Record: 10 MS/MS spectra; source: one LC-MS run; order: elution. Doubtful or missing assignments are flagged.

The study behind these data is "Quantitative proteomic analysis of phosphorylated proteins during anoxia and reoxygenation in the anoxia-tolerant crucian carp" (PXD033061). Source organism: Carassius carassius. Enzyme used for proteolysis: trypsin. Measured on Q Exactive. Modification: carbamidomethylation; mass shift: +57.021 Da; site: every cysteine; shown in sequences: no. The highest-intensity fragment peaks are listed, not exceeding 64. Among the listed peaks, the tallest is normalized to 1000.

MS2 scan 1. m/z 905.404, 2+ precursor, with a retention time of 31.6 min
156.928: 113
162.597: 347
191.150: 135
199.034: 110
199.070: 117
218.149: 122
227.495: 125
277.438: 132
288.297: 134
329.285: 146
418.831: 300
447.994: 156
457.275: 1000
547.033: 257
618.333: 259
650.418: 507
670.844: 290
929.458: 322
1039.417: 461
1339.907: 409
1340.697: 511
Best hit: SQSS[Phospho]PSLNQESQPAAAK [low, 55%]; alternatively S[Phospho]QSSPSLNQESQPAAAK [very low, 20%]; alternatively SQS[Phospho]SPSLNQESQPAAAK [very low, 15%]
The peaks do not settle the modification site.
Peak identities, taking the likeliest candidate:
b2-NH3: 199.070
y2: 218.149
y5: 457.275
y13++: 670.844
y9: 929.458
y13: 1340.697

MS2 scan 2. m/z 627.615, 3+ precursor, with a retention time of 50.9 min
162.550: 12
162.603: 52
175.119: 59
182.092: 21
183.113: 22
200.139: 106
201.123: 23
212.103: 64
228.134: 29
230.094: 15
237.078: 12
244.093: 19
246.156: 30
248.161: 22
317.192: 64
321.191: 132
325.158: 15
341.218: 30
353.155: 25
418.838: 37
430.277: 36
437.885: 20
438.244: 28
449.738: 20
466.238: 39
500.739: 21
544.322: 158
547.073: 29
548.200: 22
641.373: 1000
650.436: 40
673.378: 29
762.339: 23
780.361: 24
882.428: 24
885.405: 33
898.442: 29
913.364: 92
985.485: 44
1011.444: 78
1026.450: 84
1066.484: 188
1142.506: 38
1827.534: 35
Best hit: SAGHLGTSSSGS[Phospho]MPNLAAR [fairly high, 95%]
Calculated monoisotopic mass: 1879.8248 Da | Residues whose order the peaks leave open: S1-H4, G6-S10, G11-M13
Peak identities:
y1: 175.119
NL-CO internal: 200.139
PN internal: 212.103
NL internal: 228.134
y2: 246.156
y3: 317.192
y6++: 321.191
b4: 353.155
y4: 430.277
a5: 438.244
y9-H3PO4++: 449.738
b5: 466.238
y5: 544.322
y6: 641.373
b9-H2O: 780.361
b10: 885.405
y10-H3PO4: 985.485
b12-H3PO4: 1011.444

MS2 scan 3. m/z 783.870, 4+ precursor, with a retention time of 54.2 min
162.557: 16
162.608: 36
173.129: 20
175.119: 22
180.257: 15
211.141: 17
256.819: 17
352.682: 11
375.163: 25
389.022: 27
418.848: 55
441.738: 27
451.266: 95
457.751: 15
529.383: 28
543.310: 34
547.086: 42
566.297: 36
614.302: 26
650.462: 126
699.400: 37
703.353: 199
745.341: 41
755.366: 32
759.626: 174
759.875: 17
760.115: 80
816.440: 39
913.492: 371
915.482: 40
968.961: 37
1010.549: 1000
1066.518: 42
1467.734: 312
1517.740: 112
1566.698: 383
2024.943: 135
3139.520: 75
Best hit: SLKRPNADS[Phospho]DEEEDKGSIAPPIHDIYR [very low, 35%]; alternatively SLKRPNADSDEEEDKGS[Phospho]IAPPIHDIYR [very low, 30%]; alternatively S[Phospho]LKRPNADSDEEEDKGSIAPPIHDIYR [very low, 25%]
The peaks do not settle the modification site.
Peak identities, taking the likeliest candidate:
a2: 173.129
y1: 175.119
b8++: 441.738
y3: 451.266
y4: 566.297
y5: 703.353
y6: 816.440
y7: 913.492
y8: 1010.549
b10-H3PO4: 1066.518
b19-H3PO4: 2024.943

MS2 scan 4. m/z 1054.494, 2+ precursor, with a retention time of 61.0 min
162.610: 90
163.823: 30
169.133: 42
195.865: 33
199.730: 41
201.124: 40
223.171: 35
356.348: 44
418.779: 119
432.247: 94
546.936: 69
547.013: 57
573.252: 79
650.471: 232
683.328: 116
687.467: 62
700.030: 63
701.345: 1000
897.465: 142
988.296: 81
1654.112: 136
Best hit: VTASPVTSGETT[Phospho]PVPGDGVEK [very low, 20%]; alternatively VTAS[Phospho]PVTSGETTPVPGDGVEK [very low, 20%]; alternatively VTASPVTS[Phospho]GETTPVPGDGVEK [very low, 5%]; alternatively VTASPVTSGET[Phospho]TPVPGDGVEK [very low, 5%]
The peaks do not settle the modification site.
Peak identities, taking the likeliest candidate:
b2: 201.124
y4: 432.247
y7-H2O: 683.328
y7: 701.345
y9: 897.465

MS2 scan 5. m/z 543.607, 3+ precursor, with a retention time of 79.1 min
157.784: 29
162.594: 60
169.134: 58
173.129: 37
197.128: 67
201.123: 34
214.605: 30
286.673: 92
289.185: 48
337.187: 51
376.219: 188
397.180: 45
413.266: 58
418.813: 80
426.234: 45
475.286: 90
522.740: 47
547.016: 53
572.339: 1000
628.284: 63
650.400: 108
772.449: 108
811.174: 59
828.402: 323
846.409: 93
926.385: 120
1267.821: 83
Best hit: FGSRES[Phospho]LSIPVSAAK [low, 55%]; alternatively FGS[Phospho]RESLSIPVSAAK [very low, 35%]
The peaks do not settle the modification site.
Peak identities, taking the likeliest candidate:
PV-CO internal: 169.134
PV internal: 197.128
y2-NH3: 201.123
y6++: 286.673
y3: 289.185
y4: 376.219
PVSAA internal: 426.234
y5: 475.286
y6: 572.339
y8: 772.449
b8-H3PO4: 846.409
b8-H2O: 926.385

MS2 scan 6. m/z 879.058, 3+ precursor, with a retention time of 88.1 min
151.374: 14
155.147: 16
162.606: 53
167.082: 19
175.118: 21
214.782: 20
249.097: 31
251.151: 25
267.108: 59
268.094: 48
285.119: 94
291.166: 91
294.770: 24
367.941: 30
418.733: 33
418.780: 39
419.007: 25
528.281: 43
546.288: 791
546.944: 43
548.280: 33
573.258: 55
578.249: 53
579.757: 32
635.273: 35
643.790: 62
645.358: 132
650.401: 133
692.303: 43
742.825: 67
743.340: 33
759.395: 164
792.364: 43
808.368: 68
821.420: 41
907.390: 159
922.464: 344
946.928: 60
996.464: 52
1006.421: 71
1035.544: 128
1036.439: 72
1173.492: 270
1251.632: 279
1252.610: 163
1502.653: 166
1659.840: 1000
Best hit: S[Phospho]QSQHELDEHLSELYNVPSASGK [low, 60%]; alternatively SQS[Phospho]QHELDEHLSELYNVPSASGK [low, 40%]
The peaks do not settle the modification site.
Peak identities, taking the likeliest candidate:
HE-H2O internal: 249.097
HL internal: 251.151
HE internal: 267.108
b3-H3PO4: 285.119
y3: 291.166
y6-H2O: 528.281
y6: 546.288
b11-H3PO4++: 643.790
y7: 645.358
y8: 759.395
b7-H3PO4: 792.364
b14-H3PO4++: 808.368
b8-H3PO4: 907.390
y9: 922.464
b16-H3PO4++: 946.928
b17-H3PO4++: 996.464
y10: 1035.544
b9-H3PO4: 1036.439
b10-H3PO4: 1173.492
y12: 1251.632
b13-H3PO4: 1502.653

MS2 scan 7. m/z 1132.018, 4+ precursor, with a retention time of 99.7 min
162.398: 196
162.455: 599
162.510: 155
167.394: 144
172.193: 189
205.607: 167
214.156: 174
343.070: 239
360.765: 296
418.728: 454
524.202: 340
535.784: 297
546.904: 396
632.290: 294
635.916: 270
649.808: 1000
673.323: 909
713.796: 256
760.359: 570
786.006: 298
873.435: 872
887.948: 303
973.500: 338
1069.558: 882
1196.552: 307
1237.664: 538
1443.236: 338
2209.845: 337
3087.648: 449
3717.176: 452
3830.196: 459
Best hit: RLSDS[Phospho]NFM[Oxidation]SNLPNGYM[Oxidation]SDLQRPDPPQQSPAPVLSPGSQER [very low, 25%]; alternatively RLS[Phospho]DSNFM[Oxidation]SNLPNGYM[Oxidation]SDLQRPDPPQQSPAPVLSPGSQER [very low, 25%]; alternatively RLSDSNFM[Oxidation]S[Phospho]NLPNGYM[Oxidation]SDLQRPDPPQQSPAPVLSPGSQER [very low, 10%]
The peaks do not settle the modification site.
Peak identities, taking the likeliest candidate:
b8++: 524.202
b11-H3PO4++: 632.290
y6: 673.323
y7: 760.359
y8: 873.435
y17++: 887.948
y10: 1069.558
y12: 1237.664

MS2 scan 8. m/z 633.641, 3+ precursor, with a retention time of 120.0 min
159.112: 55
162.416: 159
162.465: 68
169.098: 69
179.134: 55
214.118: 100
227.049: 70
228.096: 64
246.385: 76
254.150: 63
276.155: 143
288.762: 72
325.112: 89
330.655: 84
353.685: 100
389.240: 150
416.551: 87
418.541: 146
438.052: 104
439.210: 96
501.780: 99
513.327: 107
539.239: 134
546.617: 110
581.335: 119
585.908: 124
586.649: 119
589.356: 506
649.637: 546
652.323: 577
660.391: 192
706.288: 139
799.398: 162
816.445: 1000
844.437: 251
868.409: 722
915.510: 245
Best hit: VNMHGIFSVS[Phospho]SASLIEK [medium, 65%]; alternatively VNMHGIFSVSS[Phospho]ASLIEK [very low, 30%]
The peaks do not settle the modification site.
Peak identities, taking the likeliest candidate:
b2: 214.118
y2: 276.155
y3: 389.240
MHGI internal: 439.210
y10-H3PO4++: 501.780
b5: 539.239
y5: 589.356
b6: 652.323
y6: 660.391
b7: 799.398
y8-H3PO4: 816.445
b8-H2O: 868.409
y9-H3PO4: 915.510

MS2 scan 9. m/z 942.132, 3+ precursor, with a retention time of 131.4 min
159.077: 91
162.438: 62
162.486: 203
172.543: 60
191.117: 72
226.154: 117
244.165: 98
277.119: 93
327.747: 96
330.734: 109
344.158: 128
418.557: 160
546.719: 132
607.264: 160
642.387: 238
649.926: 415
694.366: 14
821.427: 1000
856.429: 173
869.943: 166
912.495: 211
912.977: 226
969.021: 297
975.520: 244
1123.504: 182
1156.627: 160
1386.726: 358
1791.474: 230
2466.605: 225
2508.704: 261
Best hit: ASGQAFEVILS[Phospho]PSAPDAKGEFPLSTPK [fairly high, 90%]
Calculated monoisotopic mass: 2823.3732 Da | Residues whose order the peaks leave open: A1-S2, G3-Q4, A5-S11, P12-A14, P15-K18, G19-F21, P22-T25, P26-K27
Peak identities:
b2: 159.077
y2-H2O: 226.154
y2: 244.165
FE internal: 277.119
b4: 344.158
y6: 642.387
y16++: 821.427
y18-H3PO4++: 912.495
y19-H3PO4++: 969.021
y9: 975.520
y11-H2O: 1156.627
y13: 1386.726

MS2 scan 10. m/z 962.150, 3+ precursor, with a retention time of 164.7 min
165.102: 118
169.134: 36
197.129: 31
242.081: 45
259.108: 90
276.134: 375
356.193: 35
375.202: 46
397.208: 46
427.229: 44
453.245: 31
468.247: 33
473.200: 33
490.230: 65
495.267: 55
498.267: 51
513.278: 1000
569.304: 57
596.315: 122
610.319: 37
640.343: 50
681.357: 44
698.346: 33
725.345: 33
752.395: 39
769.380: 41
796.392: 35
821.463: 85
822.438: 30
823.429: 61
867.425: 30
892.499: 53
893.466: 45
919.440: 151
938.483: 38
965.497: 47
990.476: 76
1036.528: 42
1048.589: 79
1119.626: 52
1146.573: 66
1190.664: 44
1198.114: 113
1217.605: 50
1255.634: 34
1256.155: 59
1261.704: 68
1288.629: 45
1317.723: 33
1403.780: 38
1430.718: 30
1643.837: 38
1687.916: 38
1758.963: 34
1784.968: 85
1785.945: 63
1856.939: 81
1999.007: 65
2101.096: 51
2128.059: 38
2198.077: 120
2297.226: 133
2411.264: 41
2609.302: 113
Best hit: LEETLTKVLCENAALKSTVLDS[Phospho]QNK [very low, 30%]; alternatively LEETLTKVLCENAALKS[Phospho]TVLDSQNK [very low, 20%]; alternatively LEETLTKVLCENAALKST[Phospho]VLDSQNK [very low, 10%]
The peaks do not settle the modification site.
Peak identities, taking the likeliest candidate:
y21-NH3++: 1198.114
b12: 1430.718
b19: 2101.096
y19: 2198.077